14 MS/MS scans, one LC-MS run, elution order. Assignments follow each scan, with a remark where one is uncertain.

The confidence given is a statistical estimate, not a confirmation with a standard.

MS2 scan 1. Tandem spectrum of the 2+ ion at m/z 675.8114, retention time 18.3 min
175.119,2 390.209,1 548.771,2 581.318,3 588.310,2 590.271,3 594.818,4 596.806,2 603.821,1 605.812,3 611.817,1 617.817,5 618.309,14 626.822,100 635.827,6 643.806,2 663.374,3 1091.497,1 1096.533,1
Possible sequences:
1. [TMTpro]-SRDVS[Phospho]C[Carbamidomethyl]SR: 0.50
2. [TMTpro]-SRDVSC[Carbamidomethyl]S[Phospho]R: 0.35
The fragments leave the site open.
From protein: Myeloid-associated differentiation marker (MYADM, Q96S97); Organism: Homo sapiens; Precursor neutral mass: 1349.608 Da
Assignments (first sequence):
175.119  y1
590.271  y5-H3PO4
626.822  precursor-H3PO4 2+
663.374  b3

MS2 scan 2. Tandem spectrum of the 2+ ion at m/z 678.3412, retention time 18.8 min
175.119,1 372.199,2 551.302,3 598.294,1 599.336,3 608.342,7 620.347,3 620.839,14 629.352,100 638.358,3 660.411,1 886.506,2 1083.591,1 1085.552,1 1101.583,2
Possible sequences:
1. [TMTpro]-QARPEGAS[Phospho]R: 0.90
Calculated mass: 1354.6679 Da; Explained intensity: 75%; From protein: Immunoglobulin-like domain-containing receptor 2 (ILDR2, Q71H61); Organism: Homo sapiens; Precursor neutral mass: 1354.668 Da; Order taken from the database: Q1-R3, P4-E5, G6-S8
Assignments:
175.119  y1
372.199  y4-H3PO4
598.294  y6-H3PO4
629.352  precursor-H3PO4 2+
660.411  b3
886.506  b5
1083.591  b8-H3PO4

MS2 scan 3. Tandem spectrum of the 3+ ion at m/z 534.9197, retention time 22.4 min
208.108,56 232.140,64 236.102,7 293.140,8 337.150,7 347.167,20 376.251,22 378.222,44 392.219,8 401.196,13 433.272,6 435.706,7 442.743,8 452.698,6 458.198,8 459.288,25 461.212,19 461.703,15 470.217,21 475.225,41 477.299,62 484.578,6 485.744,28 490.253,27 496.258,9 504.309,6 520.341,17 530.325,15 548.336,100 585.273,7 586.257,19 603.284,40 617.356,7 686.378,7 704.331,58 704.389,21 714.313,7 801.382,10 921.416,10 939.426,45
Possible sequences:
1. [TMTpro]-ATASS[Phospho]PTQQDGR: 0.85
2. [TMTpro]-ATAS[Phospho]SPTQQDGR: 0.15
The fragments leave the site open.
Calculated mass: 1601.7371 Da; Explained intensity: 62%; From protein: Centrosome-associated protein CEP250 (CEP250, Q9BV73); Organism: Homo sapiens; Precursor neutral mass: 1601.737 Da; Order taken from the database: S4-S5, G11-R12
Assignments (first sequence):
232.140  y2
293.140  y5-H2O 2+
347.167  y3
376.251  b1
401.196  y7 2+
435.706  y8-H3PO4 2+
458.198  y4-NH3
459.288  b2-H2O
475.225  y4
477.299  b2
520.341  a3
530.325  b3-H2O
548.336  b3
585.273  y5-H2O
586.257  y5-NH3
603.284  y5
617.356  b4-H2O
704.331  y6
704.389  b5-H3PO4
801.382  y7

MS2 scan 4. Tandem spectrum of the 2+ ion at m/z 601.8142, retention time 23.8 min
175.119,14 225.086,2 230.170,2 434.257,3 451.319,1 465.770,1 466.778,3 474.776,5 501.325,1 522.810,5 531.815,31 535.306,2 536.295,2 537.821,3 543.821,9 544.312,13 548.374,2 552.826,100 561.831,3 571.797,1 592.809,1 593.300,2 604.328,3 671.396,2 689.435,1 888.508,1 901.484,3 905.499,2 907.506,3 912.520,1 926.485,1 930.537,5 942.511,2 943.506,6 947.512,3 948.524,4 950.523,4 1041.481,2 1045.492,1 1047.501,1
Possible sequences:
1. [TMTpro]-ES[Phospho]TLGRR: 0.55
2. [TMTpro]-EST[Phospho]LGRR: 0.35
The fragments leave the site open.
From protein: Rho GTPase-activating protein 35 (ARHGAP35, Q9NRY4); Organism: Homo sapiens; Precursor neutral mass: 1201.614 Da
Assignments (first sequence):
175.119  y1
434.257  b1
465.770  b6-H3PO4 2+
501.325  y4
552.826  precursor-H3PO4 2+
592.809  precursor-H2O 2+
593.300  precursor-NH3 2+
604.328  b3-H3PO4
671.396  y6-H3PO4
930.537  b6-H3PO4

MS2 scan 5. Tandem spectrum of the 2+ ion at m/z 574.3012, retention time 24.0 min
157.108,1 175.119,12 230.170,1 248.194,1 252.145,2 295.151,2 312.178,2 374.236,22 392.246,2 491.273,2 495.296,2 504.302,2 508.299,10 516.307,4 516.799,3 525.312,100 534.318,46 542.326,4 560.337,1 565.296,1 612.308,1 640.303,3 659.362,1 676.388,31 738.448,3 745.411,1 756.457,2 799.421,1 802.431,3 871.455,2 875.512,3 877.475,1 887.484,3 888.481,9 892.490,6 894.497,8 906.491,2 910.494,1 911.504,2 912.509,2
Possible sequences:
1. [TMTpro]-S[Phospho]PAPVHR: 0.99
Calculated mass: 1146.5871 Da; Explained intensity: 57%; From protein: Eukaryotic translation initiation factor 4E transporter (EIF4ENIF1, Q9NRA8); Organism: Homo sapiens; Precursor neutral mass: 1146.588 Da; Order taken from the database: P2-A3, P4-V5
Assignments:
157.108  y1-H2O
175.119  y1
295.151  y2-NH3
312.178  y2
491.273  y4-NH3
508.299  y4
525.312  precursor-H3PO4 2+
542.326  b3-H3PO4
565.296  precursor-H2O 2+
612.308  a3
640.303  b3
659.362  y6-NH3
676.388  y6
738.448  b5-H3PO4
875.512  b6-H3PO4

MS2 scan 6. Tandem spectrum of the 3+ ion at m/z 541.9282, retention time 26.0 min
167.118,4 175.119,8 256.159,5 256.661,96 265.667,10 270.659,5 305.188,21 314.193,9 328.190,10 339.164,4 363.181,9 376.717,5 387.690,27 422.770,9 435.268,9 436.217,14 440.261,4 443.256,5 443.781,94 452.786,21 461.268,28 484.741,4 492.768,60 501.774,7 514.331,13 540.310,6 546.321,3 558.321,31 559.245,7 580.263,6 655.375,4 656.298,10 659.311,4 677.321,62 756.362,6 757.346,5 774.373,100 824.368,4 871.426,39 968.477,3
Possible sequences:
1. [TMTpro]-SS[Phospho]PPPPPSGSSSR: 0.60
2. [TMTpro]-S[Phospho]SPPPPPSGSSSR: 0.35
The fragments leave the site open.
From protein: Zinc finger protein 318 (ZNF318, Q5VUA4); Organism: Homo sapiens; Precursor neutral mass: 1622.763 Da
Assignments (first sequence):
175.119  y1
339.164  y7 2+
387.690  y8 2+
436.217  y4
461.268  b2-H3PO4
484.741  y10 2+
558.321  b3-H3PO4
559.245  b2
580.263  y6
655.375  b4-H3PO4
656.298  b3
659.311  y7-H2O
677.321  y7
756.362  y8-H2O
757.346  y8-NH3
774.373  y8
871.426  y9
968.477  y10

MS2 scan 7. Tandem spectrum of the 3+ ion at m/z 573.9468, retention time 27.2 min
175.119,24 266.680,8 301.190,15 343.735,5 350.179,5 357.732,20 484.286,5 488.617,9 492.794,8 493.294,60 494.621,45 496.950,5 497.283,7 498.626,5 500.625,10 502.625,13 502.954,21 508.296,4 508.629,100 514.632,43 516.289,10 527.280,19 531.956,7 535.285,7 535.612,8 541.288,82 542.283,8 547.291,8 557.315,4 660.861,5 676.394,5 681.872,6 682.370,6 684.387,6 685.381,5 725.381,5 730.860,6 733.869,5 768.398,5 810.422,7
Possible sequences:
1. [TMTpro]-ARS[Phospho]LPSS[Phospho]PERR: 0.75
2. [TMTpro]-ARS[Phospho]LPS[Phospho]SPERR: 0.25
The fragments leave the site open.
From protein: Protein phosphatase 1 regulatory subunit 3D (PPP1R3D, O95685); Organism: Homo sapiens; Precursor neutral mass: 1718.819 Da
Assignments (first sequence):
175.119  y1
266.680  b2 2+
301.190  b3-H3PO4 2+
350.179  b3 2+
357.732  b4-H3PO4 2+
541.288  precursor-H3PO4 3+
557.315  y4
810.422  y7-H3PO4

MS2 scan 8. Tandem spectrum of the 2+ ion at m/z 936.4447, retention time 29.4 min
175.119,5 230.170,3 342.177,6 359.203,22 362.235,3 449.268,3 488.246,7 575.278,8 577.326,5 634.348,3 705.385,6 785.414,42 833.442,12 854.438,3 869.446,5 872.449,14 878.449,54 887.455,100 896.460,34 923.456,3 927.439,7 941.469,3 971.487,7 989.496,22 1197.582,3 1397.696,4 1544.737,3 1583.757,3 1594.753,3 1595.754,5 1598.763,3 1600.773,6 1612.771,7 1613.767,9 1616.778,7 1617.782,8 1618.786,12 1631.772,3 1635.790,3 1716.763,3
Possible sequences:
1. [TMTpro]-GSQGAQS[Phospho]SPLSEPSR: 0.65
2. [TMTpro]-GSQGAQSS[Phospho]PLSEPSR: 0.35
The fragments leave the site open.
From protein: WW domain binding protein 1-like (WBP1L, Q9NX94); Organism: Homo sapiens; Precursor neutral mass: 1870.875 Da
Assignments (first sequence):
175.119  y1
342.177  y3-NH3
359.203  y3
362.235  b1
449.268  b2
488.246  y4
575.278  y5
577.326  b3
634.348  b4
705.385  b5
785.414  y7
833.442  b6
854.438  y8-H2O
872.449  y8
887.455  precursor-H3PO4 2+
927.439  precursor-H2O 2+
941.469  y9-H3PO4
989.496  b8-H3PO4
1197.582  y12-H3PO4

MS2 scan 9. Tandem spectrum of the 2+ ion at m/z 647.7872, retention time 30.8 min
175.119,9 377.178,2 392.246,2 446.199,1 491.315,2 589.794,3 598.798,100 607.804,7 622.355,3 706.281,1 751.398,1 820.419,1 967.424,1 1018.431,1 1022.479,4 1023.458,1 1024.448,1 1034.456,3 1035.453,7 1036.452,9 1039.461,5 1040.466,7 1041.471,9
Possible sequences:
1. [TMTpro]-SVMES[Phospho]SDR: 0.95
Calculated mass: 1293.5597 Da; Explained intensity: 70%; From protein: Nucleoporin NUP35 (NUP35, Q8NFH5); Organism: Homo sapiens; Precursor neutral mass: 1293.560 Da; Order taken from the database: S6-D7
Assignments:
175.119  y1
377.178  y3
392.246  b1
446.199  y4-H3PO4
491.315  b2
598.798  precursor-H3PO4 2+
622.355  b3
706.281  y6-H3PO4
751.398  b4
820.419  b5-H3PO4
1022.479  b7-H3PO4

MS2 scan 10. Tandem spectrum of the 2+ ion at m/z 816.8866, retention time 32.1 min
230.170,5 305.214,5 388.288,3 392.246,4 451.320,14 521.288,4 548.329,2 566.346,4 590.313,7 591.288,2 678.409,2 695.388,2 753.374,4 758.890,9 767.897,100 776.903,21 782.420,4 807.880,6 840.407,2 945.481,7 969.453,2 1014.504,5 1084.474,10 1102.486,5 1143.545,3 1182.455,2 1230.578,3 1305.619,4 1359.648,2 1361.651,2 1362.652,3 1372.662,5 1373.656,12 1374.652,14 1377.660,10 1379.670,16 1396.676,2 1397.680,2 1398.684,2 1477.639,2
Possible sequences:
1. [TMTpro]-SES[Phospho]YSEDK[TMTpro]: 0.99
Calculated mass: 1631.7577 Da; Explained intensity: 59%; From protein: Biorientation of chromosomes in cell division protein 1-like 1 (BOD1L1, Q8NFC6); Organism: Homo sapiens; Precursor neutral mass: 1631.759 Da; Order taken from the database: none
Assignments:
305.214  intact tag
392.246  b1
451.320  y1
521.288  b2
566.346  y2
590.313  b3-H3PO4
695.388  y3
753.374  b4-H3PO4
767.897  precursor-H3PO4 2+
782.420  y4
807.880  precursor-H2O 2+
840.407  b5-H3PO4
945.481  y5
969.453  b6-H3PO4
1014.504  y6-H3PO4
1084.474  b7-H3PO4
1143.545  y7-H3PO4
1182.455  b7

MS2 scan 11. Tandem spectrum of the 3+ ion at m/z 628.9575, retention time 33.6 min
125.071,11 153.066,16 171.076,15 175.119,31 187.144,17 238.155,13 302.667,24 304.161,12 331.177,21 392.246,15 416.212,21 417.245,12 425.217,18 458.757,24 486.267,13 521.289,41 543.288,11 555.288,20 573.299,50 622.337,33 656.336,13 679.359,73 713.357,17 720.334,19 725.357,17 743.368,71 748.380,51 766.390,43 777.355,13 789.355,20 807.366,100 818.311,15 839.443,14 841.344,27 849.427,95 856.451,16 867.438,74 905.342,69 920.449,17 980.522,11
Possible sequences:
1. [TMTpro]-SETGSTISM[Oxidation]SS[Phospho]LER: 0.98
Calculated mass: 1883.8508 Da; Explained intensity: 68%; From protein: Adhesion G protein-coupled receptor B3 (ADGRB3, O60242); Organism: Homo sapiens; Precursor neutral mass: 1883.851 Da; Order taken from the database: M9-S11
Assignments:
175.119  y1
304.161  y2
392.246  b1
417.245  y3
486.267  y4-H3PO4
521.289  b2
573.299  y5-H3PO4
622.337  b3
679.359  b4
720.334  y6-H3PO4
748.380  b5-H2O
766.390  b5
807.366  y7-H3PO4
818.311  y6
839.443  a6
841.344  y7-CH4SO
849.427  b6-H2O
867.438  b6
905.342  y7
920.449  y8-H3PO4
980.522  b7

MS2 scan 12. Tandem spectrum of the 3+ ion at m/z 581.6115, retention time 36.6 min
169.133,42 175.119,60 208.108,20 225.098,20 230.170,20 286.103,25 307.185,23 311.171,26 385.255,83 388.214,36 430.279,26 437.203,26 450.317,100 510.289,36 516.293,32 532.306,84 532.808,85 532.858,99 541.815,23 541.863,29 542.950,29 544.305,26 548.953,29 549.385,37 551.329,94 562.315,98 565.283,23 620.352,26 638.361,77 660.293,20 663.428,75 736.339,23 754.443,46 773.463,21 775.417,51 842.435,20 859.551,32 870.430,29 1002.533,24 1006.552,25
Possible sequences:
1. [TMTpro]-SST[Phospho]PLHSPS[Phospho]PIR: 0.45
2. [TMTpro]-SS[Phospho]TPLHSPS[Phospho]PIR: 0.45
3. [TMTpro]-S[Phospho]STPLHSPS[Phospho]PIR: 0.10
The fragments leave the site open.
From protein: BAG family molecular chaperone regulator 3 (BAG3, O95817); Organism: Homo sapiens; Precursor neutral mass: 1741.813 Da
Assignments (first sequence):
175.119  y1
385.255  y3
388.214  y7-H3PO4 2+
437.203  y7 2+
548.953  precursor-H3PO4 3+
551.329  y5-H3PO4
562.315  b3-H3PO4
638.361  y6-H3PO4
660.293  b3
736.339  y6
775.417  y7-H3PO4
842.435  a5
870.430  b5

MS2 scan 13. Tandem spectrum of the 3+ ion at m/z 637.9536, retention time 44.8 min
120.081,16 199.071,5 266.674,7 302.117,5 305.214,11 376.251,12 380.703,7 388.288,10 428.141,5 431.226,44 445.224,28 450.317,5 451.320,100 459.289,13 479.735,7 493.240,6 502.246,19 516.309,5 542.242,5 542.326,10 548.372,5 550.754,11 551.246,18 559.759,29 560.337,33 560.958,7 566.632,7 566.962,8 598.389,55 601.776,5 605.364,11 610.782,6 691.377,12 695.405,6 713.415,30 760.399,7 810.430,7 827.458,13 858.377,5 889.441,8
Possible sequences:
1. [TMTpro]-AT[Phospho]TMS[Phospho]ENDFK[TMTpro]: 0.65
2. [TMTpro]-ATT[Phospho]MS[Phospho]ENDFK[TMTpro]: 0.35
The fragments leave the site open.
From protein: Junctional adhesion molecule B (JAM2, P57087); Organism: Homo sapiens; Precursor neutral mass: 1910.839 Da
Assignments (first sequence):
120.081  imm F
305.214  intact tag
376.251  b1
451.320  y1
459.289  b2-H3PO4
560.337  b3-H3PO4
598.389  y2
691.377  b4-H3PO4
695.405  y3-H2O
713.415  y3
810.430  y4-NH3
827.458  y4
858.377  b5-H3PO4

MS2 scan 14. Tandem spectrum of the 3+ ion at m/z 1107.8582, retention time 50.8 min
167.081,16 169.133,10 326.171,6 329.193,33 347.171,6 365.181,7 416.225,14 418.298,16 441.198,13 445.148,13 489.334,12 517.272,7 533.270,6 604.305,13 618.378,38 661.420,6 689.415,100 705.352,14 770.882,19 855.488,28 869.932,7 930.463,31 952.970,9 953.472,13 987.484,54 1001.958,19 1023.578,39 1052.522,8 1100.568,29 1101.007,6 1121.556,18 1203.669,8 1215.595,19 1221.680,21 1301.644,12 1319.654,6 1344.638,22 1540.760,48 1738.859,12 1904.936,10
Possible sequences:
1. [TMTpro]-LAEAPS[Phospho]PAPTPS[Phospho]PTPVEDLGPQTSTSPGR: 0.98
Calculated mass: 3320.5539 Da; Explained intensity: 90%; From protein: Protein scribble homolog (SCRIB, Q14160); Organism: Homo sapiens; Precursor neutral mass: 3320.553 Da; Order taken from the database: P5-S6, P7-A8, P9-T10, P11-S12, P13-T14, P15-V16, P21-Q22, P27-R29
Assignments:
326.171  int. PVE
329.193  y3
416.225  y4
418.298  b1
441.198  int. PVED
489.334  b2
517.272  y5
604.305  y6
618.378  b3
661.420  a4
689.415  b4
705.352  y7
770.882  y15 2+
855.488  b6-H3PO4
869.932  y17 2+
930.463  y9
952.970  y19-H3PO4 2+
953.472  b6
987.484  y10
1001.958  y19 2+
1023.578  b8-H3PO4
1100.568  y11
1101.007  y21 2+
1121.556  b8
1215.595  y12
1221.680  b10-H3PO4
1301.644  b10-H2O
1319.654  b10
1344.638  y13
1540.760  y15
1738.859  y17
1904.936  y19-H3PO4

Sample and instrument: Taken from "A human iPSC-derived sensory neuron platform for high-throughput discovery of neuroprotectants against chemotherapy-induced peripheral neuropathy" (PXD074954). The sample was taken from Homo sapiens. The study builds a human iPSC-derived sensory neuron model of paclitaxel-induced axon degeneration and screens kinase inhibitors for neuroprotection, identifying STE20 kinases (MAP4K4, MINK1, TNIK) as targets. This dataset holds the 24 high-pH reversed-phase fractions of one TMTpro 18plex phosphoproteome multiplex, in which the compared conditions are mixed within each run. Experimental condition: run type: fraction series; extract: Fe-NTA phosphopeptide enrichment; fraction: 19. Protein digestion was performed with trypsin. Precursors were fragmented using HCD; instrument: Orbitrap Ascend.